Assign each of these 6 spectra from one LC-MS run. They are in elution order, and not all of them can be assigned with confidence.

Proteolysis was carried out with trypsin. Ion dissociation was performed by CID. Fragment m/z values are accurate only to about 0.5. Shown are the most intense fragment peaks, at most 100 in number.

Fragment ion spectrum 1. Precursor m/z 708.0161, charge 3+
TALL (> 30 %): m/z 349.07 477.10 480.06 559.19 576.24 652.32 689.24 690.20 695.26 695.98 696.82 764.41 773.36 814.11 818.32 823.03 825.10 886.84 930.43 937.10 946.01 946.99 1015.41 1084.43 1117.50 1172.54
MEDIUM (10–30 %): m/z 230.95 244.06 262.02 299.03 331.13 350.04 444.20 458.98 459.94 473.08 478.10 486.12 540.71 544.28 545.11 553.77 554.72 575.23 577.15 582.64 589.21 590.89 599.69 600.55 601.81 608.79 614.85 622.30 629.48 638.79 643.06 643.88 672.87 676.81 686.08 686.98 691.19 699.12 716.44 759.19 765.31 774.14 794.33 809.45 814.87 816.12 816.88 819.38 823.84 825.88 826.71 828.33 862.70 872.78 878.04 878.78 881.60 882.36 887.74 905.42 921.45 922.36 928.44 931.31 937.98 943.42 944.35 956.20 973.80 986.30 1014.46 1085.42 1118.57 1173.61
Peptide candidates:
1. TEELN[Deamidated]KEVASNSELVQSSR at M+1 | 0.90
Intensity explained: 45%
Neutral mass: 2121.026 Da (M+1 peak)
Fragment assignments: 230.95 is b(2) | 244.06 is y(2)-18 | 262.02 is y(2) | 349.07 is y(3) | 350.04 is y(3) isotope | 473.08 is b(4) | 477.10 is y(4) | 478.10 is y(4) isotope | 553.77 is y(10)^2+ | 576.24 is y(5) | 577.15 is y(5) isotope | 589.21 is y(11)^2+ | 608.79 is b(11)^2+ | 638.79 is y(12)^2+ | 652.32 is b(12)^2+ | 689.24 is y(6) | 764.41 is b(14)-18^2+ | 773.36 is b(14)^2+ | 818.32 is y(7) | 819.38 is y(7) isotope | 823.03 is b(15)^2+ | 825.10 is y(15)^2+ | 881.60 is y(16)^2+ | 886.84 is b(16)^2+ | 905.42 is y(8) | 930.43 is b(17)^2+ | 944.35 is b(8) | 946.01 is y(17)^2+ | 973.80 is b(18)^2+ | 1015.41 is b(9)

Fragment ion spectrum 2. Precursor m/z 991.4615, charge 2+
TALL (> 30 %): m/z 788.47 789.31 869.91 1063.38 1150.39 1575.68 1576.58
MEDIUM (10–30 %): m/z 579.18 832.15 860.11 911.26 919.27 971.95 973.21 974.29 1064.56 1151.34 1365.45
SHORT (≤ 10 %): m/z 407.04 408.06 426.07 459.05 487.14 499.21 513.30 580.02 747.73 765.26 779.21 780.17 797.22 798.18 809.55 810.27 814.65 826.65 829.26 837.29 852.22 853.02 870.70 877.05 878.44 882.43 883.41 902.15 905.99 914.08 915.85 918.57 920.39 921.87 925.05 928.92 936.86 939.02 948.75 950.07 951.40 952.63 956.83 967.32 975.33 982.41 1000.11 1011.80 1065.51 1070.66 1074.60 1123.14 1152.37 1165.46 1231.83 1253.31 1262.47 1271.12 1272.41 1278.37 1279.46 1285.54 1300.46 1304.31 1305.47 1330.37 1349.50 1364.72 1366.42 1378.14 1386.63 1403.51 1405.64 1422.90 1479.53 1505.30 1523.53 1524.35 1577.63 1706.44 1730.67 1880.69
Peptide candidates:
1. NEYPLSQSPNCGITTTEK | 0.99
Intensity explained: 52%
Neutral mass: 1980.908 Da
Fragment assignments: 407.04 is b(3) | 408.06 is b(3) isotope | 487.14 is b(4)-17 | 579.18 is y(5) | 580.02 is y(5) isotope | 779.21 is y(15)-18^2+ | 788.47 is y(15)^2+ | 832.15 is b(7) | 852.22 is y(8) | 869.91 is y(16)^2+ | 919.27 is b(8) | 920.39 is b(8) isotope | 982.41 is parent-18^2+ | 1063.38 is y(10) | 1064.56 is y(10) isotope | 1150.39 is y(11) | 1151.34 is y(11) isotope | 1262.47 is a(12) | 1272.41 is b(12)-18 | 1365.45 is y(13) | 1366.42 is y(13) isotope | 1403.51 is b(13) | 1575.68 is y(15) | 1576.58 is y(15) isotope

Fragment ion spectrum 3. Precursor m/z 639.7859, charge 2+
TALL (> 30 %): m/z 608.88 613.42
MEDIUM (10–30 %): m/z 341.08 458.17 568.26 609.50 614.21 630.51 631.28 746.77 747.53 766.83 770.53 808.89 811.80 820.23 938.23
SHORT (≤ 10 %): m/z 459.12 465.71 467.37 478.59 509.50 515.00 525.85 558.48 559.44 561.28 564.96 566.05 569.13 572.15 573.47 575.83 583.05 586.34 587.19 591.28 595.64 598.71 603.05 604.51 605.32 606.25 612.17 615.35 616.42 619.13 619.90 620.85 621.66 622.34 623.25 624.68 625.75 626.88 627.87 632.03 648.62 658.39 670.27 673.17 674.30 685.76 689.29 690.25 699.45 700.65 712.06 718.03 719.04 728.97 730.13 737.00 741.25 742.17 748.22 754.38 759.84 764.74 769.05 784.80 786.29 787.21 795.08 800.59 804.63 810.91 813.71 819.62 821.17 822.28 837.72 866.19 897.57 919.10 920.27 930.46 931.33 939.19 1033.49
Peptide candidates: no peptide assigned
Neutral mass: 1277.557 Da

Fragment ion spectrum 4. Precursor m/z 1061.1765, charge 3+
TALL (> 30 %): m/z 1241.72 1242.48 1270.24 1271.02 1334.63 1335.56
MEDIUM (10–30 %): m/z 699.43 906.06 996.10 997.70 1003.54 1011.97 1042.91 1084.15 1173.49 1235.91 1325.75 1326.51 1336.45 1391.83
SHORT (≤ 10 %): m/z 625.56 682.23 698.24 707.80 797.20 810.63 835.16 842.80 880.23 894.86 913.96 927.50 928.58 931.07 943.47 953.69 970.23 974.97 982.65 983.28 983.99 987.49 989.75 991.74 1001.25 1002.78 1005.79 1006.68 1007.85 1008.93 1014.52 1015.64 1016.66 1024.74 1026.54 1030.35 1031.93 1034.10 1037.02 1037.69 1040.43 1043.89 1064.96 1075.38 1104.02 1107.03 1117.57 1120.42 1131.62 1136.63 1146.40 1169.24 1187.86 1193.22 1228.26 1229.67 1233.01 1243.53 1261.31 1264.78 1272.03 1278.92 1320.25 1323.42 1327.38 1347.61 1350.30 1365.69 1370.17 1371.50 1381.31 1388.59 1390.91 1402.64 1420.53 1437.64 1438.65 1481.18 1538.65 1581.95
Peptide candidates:
1. GDIN[Deamidated]IEGPSMNIEGPELNVEC[Carbamidomethyl]PEGSLKGPK | 0.55
2. GDINIEGPSMNIEGPELNVEC[Carbamidomethyl]PEGSLKGPK at M+1 | 0.20
3. anything else | 0.25
Neutral mass: 3180.508 Da
Fragment assignments for the leading candidate: 906.06 is y(17)^2+ | 1084.15 is y(20)^2+ | 1193.22 is y(22)^2+ | 1241.72 is y(23)^2+ | 1270.24 is y(24)^2+ | 1325.75 is y(25)-18^2+ | 1334.63 is y(25)^2+ | 1371.50 is b(13)

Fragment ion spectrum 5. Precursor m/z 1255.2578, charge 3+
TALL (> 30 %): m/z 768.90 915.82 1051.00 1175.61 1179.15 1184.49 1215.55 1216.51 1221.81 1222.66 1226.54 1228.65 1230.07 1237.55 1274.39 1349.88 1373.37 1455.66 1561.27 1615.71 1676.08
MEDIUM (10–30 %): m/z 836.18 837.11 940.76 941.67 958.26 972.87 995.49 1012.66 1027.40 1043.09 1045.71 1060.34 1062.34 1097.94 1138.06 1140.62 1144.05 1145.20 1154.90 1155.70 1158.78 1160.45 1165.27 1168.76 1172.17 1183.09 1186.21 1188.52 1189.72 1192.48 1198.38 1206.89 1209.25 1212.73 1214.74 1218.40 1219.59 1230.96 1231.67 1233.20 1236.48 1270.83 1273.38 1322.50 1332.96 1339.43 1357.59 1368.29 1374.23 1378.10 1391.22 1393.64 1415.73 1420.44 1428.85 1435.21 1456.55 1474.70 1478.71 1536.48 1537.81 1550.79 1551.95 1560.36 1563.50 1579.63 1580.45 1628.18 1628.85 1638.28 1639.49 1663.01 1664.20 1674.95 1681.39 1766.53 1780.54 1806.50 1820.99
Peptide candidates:
1. NEGITQPLPDSPKPMGTDQAIDALSSDFTC[Carbamidomethyl]SSPTGK at M+1 | 0.40
2. anything else | 0.60
Neutral mass: 3762.752 Da (M+1 peak)
Fragment assignments: 1051.00 is y(20)^2+ | 1231.67 is b(12)-18 | 1273.38 is y(12) | 1332.96 is b(26)^2+ | 1349.88 is y(26)^2+ | 1455.66 is y(28)^2+ | 1474.70 is b(14) | 1681.39 is b(32)^2+ | 1780.54 is b(34)^2+

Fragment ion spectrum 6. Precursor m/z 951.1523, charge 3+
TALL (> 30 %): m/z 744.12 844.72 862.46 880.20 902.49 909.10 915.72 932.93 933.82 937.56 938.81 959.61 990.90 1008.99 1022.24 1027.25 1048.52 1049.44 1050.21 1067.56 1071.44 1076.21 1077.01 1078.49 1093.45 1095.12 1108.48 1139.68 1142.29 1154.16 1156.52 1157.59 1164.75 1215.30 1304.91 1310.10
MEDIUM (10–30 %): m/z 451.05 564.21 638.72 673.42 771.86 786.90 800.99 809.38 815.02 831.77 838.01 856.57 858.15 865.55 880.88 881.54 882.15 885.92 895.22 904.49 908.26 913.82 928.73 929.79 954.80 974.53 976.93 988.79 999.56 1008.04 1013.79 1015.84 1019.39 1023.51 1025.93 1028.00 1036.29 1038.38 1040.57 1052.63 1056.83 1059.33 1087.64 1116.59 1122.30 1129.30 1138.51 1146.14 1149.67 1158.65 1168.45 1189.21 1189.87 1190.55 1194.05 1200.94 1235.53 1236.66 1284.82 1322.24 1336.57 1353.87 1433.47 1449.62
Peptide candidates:
1. AFQQVQVMEDKLKAANIQTSESETR | 0.25
2. anything else | 0.75
Neutral mass: 2850.435 Da
Fragment assignments: 809.38 is y(7) or b(14)^2+ | 844.72 is b(15)^2+ | 937.56 is y(8) | 1022.24 is b(18)^2+ | 1139.68 is y(20)^2+ | 1164.75 is y(10) | 1189.21 is y(21)^2+ | 1304.91 is b(11)